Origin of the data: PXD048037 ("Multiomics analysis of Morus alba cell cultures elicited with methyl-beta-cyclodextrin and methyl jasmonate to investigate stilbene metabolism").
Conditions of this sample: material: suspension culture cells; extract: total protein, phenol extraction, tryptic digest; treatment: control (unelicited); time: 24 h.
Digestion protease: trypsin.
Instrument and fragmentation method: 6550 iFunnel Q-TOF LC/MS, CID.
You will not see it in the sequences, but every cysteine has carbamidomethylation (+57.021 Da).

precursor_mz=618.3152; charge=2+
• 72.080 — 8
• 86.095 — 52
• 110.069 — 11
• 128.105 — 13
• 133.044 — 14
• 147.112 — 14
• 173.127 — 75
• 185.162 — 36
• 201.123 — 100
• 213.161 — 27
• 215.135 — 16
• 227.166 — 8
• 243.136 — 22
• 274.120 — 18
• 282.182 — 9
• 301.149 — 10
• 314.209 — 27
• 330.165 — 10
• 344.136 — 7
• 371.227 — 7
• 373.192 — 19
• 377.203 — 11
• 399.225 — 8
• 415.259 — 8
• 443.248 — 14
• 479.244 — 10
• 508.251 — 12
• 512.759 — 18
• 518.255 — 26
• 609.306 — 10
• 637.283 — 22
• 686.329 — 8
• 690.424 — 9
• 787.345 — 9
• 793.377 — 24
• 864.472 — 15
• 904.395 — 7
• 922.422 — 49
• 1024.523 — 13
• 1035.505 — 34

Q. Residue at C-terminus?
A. That is lysine (K).

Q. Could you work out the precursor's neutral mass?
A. From (m/z − 1.00728) × 2 we get 1234.616 Da.

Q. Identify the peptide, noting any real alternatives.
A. {"SLLEGVEMTEK": 0.99}

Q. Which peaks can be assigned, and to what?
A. 72.080 is imm. V, 86.095 is imm. L/I, 147.112 is y1, 173.127 is a2, 201.123 is b2, 243.136 is internal-LE, 314.209 is b3, 377.203 is y3, 399.225 is internal-LEGV, 443.248 is b4, 508.251 is y4, 518.255 is y9++, 609.306 is prec-H2O++, 637.283 is y5, 793.377 is y7, 904.395 is y8-H2O, 922.422 is y8, 1035.505 is y9

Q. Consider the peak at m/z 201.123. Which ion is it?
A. m/z 201.123: b2, the first 2 residues (SL), charge 1+.